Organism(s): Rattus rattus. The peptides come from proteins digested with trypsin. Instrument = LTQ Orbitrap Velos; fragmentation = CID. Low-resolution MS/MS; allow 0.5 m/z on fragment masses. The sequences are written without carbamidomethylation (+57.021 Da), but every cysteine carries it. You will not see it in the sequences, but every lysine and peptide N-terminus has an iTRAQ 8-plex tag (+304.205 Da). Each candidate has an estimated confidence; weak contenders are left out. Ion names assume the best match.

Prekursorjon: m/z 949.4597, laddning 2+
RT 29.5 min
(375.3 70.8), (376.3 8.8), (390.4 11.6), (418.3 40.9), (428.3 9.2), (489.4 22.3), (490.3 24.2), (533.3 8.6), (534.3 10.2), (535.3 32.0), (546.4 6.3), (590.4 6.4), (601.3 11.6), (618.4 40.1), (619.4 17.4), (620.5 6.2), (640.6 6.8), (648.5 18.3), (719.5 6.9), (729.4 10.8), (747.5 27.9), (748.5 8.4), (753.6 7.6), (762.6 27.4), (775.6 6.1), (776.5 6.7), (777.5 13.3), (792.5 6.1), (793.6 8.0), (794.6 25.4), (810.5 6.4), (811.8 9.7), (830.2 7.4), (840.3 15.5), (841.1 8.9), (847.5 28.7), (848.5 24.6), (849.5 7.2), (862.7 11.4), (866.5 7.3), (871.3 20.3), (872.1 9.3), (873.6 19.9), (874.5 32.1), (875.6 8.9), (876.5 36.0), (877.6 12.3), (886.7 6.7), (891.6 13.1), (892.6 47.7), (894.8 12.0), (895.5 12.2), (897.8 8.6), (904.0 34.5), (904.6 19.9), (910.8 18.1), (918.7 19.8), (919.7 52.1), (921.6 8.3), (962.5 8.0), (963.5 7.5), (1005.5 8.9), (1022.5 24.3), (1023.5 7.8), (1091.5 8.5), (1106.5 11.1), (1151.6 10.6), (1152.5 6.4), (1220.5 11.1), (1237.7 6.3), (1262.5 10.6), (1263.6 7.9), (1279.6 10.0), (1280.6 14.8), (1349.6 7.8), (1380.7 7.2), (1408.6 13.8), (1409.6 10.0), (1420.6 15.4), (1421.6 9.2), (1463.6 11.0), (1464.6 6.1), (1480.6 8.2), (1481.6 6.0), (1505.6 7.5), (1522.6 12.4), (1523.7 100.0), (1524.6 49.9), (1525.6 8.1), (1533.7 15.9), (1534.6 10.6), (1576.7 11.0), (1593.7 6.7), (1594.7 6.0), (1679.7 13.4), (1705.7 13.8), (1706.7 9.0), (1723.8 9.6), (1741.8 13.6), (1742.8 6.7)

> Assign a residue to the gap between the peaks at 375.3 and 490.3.
It works out to 115.0, which fits aspartate (D) (residue mass 115.0).

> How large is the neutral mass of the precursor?
1896.905 Da = 2 × (m/z − 1.00728).

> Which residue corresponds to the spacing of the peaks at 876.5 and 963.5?
The peaks are 87.0 apart, matching serine (S) with residue mass 87.0.

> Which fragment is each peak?
ion	m/z
y3+ +VTR	375.3
y4+ +D	490.3
y5+ +E	619.4
y8+ +SCR	1022.5
y9+ +E	1151.6
y10+ +E	1280.6
y12+ +AE	1480.6
b1+ +L	418.3
b2+ +A	489.4
b3+ +E	618.4
b4+ +E	747.5
b5+ +E	876.5
b6+ +S	963.5
b8+ +CR	1279.6
b9+ +E	1408.6
b10+ +D	1523.7
b12+ +VT	1723.8
y5-H2O+	601.3
y8-NH3+	1005.5
b4-H2O+	729.4
b10-H2O+	1505.6
a1+	390.4
a3+	590.4
a4+	719.5
a9+	1380.7
y3+ M+1	376.3
y5+ M+1	620.5
b4+ M+1	748.5
b5+ M+1	877.6
y8+ M+1	1023.5
y9+ M+1	1152.5
y12+ M+1	1481.6
b10+ M+1	1524.6

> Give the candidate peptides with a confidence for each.
LAEEESCREDVTR [0.99]